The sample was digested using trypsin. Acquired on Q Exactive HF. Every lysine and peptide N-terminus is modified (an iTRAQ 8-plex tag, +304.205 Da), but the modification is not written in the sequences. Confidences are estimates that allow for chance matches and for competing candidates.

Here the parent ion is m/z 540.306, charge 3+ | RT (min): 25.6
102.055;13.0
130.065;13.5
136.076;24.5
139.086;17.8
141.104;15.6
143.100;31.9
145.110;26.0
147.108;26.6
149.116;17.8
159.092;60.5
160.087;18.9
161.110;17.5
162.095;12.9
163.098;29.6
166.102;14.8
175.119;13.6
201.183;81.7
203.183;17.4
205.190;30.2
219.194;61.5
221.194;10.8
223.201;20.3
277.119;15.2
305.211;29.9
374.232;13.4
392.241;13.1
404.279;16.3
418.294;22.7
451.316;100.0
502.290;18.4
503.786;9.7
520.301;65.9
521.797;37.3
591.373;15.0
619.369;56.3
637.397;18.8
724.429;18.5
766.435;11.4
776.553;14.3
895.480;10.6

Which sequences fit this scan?
SQVFESWK - confident, 99%

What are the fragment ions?
y1	451.316
y2	637.397
y3	724.429
b1	392.241
b2	520.301
b3	619.369
b4	766.435
b5	895.480
b2-H2O	502.290
a3	591.373
imm. E	102.055
imm. W	159.092
cleaved tag	305.211